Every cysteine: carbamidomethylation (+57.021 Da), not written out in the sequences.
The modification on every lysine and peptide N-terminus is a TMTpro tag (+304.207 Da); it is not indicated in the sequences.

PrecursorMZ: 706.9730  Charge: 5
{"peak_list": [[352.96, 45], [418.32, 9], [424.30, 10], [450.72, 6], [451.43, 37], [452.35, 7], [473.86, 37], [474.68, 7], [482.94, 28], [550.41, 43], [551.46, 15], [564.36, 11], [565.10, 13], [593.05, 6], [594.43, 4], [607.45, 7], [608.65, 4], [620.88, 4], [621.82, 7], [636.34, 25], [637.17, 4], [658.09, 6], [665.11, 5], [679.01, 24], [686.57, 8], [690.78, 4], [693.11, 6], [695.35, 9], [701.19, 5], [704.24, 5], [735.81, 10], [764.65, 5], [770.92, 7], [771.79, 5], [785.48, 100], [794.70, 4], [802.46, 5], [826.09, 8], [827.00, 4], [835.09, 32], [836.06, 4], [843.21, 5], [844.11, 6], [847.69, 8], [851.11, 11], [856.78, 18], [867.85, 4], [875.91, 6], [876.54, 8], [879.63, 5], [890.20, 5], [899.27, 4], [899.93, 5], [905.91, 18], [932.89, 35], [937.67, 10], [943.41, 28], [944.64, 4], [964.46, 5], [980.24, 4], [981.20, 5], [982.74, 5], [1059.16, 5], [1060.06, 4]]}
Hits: {"SSVGETVYGGSDELSDDITQQQLLPGVK": "strong, 90%"}
Precursor mass error: +0.0 ppm
Explained intensity: 27%
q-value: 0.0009
Species: Homo sapiens
Precursor neutral mass: 3529.829 Da
Order not fixed by the main ion series: S1-V7, G9-E13, L14-L24
Ion assignments:
y_4 2+: 352.96
y_2: 550.41
y_1: 451.43
b_7 2+: 482.94
y_2 iso1: 551.46
b_8 2+: 564.36
y_4-H2O: 686.57
y_1 iso1: 452.35
y_3: 607.45
b_7: 964.46
y_15 2+: 980.24

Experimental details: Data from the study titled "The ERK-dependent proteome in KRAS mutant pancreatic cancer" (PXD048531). The biological source of the sample is Homo sapiens. Sample conditions: material: cultured cells; health: pancreatic ductal adenocarcinoma (KRAS mutant); extract: total peptides (global proteome); multiplexed conditions: SCH772984 1 uM vs vehicle (DMSO), 1 h and 24 h; fraction: 16. Proteolysis: trypsin. For these measurements the instrument was Orbitrap Fusion Lumos and fragmentation was done by CID. Fragment m/z values are accurate only to about 0.5.